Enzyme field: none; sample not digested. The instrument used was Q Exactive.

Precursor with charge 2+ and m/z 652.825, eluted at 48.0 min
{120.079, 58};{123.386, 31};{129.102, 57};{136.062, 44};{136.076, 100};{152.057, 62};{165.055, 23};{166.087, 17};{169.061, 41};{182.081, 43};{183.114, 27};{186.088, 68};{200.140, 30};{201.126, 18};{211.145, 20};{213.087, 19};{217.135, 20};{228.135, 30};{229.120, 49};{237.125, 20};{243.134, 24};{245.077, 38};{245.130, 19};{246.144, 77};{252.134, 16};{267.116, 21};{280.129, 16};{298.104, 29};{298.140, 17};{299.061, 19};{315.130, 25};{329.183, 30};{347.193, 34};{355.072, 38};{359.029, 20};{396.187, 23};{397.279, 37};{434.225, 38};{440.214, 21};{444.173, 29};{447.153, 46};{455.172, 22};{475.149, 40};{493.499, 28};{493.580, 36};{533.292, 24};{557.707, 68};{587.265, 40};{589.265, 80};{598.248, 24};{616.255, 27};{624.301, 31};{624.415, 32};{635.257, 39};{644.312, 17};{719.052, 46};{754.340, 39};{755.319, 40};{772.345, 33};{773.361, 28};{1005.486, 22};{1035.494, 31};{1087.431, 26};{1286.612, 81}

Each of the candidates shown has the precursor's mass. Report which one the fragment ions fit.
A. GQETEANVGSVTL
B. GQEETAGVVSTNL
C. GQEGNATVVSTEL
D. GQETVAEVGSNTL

B

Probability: 99%
Ion assignments: 246.144 y2 | 347.193 y3 | 434.225 y4 | 533.292 y5 | 186.088 b2 | 315.130 b3 | 444.173 b4 | 616.255 b6 | 772.345 b8 | 228.135 y2-H2O | 229.120 y2-NH3 | 329.183 y3-H2O | 169.061 b2-NH3 | 298.104 b3-NH3 | 598.248 b6-H2O | 754.340 b8-H2O | 755.319 b8-NH3 | 644.312 precursor-NH3++